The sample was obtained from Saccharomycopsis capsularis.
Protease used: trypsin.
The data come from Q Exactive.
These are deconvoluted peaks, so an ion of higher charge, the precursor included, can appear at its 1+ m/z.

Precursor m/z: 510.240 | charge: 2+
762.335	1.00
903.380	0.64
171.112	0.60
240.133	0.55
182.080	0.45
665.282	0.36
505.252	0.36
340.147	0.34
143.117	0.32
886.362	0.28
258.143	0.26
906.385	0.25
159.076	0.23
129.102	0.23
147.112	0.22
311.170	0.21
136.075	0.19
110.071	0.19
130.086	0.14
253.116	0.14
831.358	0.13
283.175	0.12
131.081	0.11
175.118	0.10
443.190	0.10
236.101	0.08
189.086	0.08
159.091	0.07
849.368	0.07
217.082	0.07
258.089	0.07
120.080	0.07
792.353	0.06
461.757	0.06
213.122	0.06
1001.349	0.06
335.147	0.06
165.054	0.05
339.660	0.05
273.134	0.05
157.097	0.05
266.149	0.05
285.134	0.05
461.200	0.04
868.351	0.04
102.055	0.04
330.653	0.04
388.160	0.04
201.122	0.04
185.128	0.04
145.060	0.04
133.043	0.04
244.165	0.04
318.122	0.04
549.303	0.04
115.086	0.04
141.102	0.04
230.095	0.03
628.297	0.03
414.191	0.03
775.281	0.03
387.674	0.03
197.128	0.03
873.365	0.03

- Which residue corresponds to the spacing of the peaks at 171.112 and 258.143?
  The distance between the peaks is 87.031, which fits the residue mass of serine (S), 87.032.

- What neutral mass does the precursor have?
  With 1.00728 as the proton mass, (m/z − 1.00728) × 2 = 1018.465 Da.

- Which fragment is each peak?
  y1 +R at 175.118, y2 +C[Carbamidomethyl] at 335.147, y4 +GI at 505.252, y5 +C[Carbamidomethyl] at 665.282, y6 +P at 762.335, y7 +S at 849.368, y8 +G at 906.385, b2 +IG at 171.112, b3 +S at 258.143, y2-NH3 at 318.122, y7-H2O at 831.358, b3-H2O at 240.133, a2 at 143.117, internal GS at 145.060, internal PC[Carbamidomethyl]-CO at 230.095, internal PC[Carbamidomethyl] at 258.089, Imm-C(cam) at 133.043

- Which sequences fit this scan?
  IGSPC[Carbamidomethyl]GIC[Carbamidomethyl]R
P(correct): 99%
Not ruled out: none

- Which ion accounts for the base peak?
  The annotation at m/z 762.335 is y6, which stands for the last 6 residues (PCGICR), charge 1+.